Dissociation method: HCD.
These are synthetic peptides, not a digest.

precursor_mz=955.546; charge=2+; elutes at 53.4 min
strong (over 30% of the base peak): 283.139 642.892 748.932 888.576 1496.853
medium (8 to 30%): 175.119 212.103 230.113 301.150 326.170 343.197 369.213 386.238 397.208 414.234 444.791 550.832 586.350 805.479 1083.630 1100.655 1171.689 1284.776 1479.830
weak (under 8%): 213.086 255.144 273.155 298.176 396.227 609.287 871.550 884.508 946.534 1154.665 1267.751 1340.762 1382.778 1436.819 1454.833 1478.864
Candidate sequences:
1) AASALPDLAPDVFVLRVR, 99%
Modified residues: none | Molecular formula: C87H144N24O24
Fragment assignments:
| m/z | ion |
|---|---|
| 175.119 | y1 |
| 212.103 | b3-H2O |
| 213.086 | int. PD |
| 230.113 | b3 |
| 273.155 | a4 |
| 283.139 | b4-H2O |
| 301.150 | b4 |
| 326.170 | int. LPD |
| 343.197 | int. ASAL |
| 369.213 | int. SALP |
| 386.238 | a5 |
| 396.227 | b5-H2O |
| 397.208 | int. ALPD |
| 414.234 | b5 |
| 550.832 | y9++ |
| 586.350 | y10++ |
| 609.287 | int. PDLAPD |
| 642.892 | y11++ |
| 748.932 | y13++ |
| 805.479 | y14++ |
| 871.550 | y7-NH3 |
| 884.508 | y16++ |
| 888.576 | y7 |
| 946.534 | parent-H2O++ |
| 1083.630 | y9-NH3 |
| 1100.655 | y9 |
| 1154.665 | y10-NH3 |
| 1171.689 | y10 |
| 1267.751 | y11-NH3 |
| 1284.776 | y11 |
| 1382.778 | y12-NH3 |
| 1479.830 | y13-NH3 |
| 1496.853 | y13 |